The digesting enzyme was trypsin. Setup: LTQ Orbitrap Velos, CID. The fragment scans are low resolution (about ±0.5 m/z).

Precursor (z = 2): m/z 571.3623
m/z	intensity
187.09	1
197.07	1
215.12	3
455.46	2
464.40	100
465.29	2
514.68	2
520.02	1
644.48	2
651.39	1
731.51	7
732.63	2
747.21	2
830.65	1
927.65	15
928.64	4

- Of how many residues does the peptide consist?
  11 residues in total.

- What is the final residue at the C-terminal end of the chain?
  Lysine, i.e. K.

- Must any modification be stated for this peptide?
  None to report.

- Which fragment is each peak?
  215.12 → b2
455.46 → y9-H2O++
464.40 → y9++
514.68 → y10++
644.48 → y6
731.51 → y7
732.63 → y7 isotope
927.65 → y9
928.64 → y9 isotope

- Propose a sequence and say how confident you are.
  * ITPVSGIILTK - 99%

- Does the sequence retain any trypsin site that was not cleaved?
  None.

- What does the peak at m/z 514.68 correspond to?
  That's y10++ at m/z 514.68, in other words the last 10 residues (TPVSGIILTK), charge 2+.

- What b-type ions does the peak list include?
  b2.